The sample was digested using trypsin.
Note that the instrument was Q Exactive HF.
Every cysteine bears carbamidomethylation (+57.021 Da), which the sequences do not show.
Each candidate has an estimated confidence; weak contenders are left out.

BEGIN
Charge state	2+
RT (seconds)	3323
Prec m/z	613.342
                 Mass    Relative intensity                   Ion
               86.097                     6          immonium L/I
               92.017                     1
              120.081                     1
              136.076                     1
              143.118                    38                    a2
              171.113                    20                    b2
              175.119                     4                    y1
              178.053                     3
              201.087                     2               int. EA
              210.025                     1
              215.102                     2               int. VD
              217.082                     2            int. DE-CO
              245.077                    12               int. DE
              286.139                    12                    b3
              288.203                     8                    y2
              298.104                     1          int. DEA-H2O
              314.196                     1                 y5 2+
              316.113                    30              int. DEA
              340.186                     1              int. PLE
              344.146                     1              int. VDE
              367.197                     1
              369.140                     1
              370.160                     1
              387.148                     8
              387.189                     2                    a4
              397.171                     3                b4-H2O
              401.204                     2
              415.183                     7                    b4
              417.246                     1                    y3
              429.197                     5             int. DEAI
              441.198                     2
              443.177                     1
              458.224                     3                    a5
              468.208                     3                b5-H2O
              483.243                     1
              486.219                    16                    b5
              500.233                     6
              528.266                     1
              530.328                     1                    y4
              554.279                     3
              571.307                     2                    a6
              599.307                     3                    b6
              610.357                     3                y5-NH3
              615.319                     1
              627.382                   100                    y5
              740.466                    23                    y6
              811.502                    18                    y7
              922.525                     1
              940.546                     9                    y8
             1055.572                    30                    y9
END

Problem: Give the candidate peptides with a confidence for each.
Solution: AVDEAIPLELR, 99%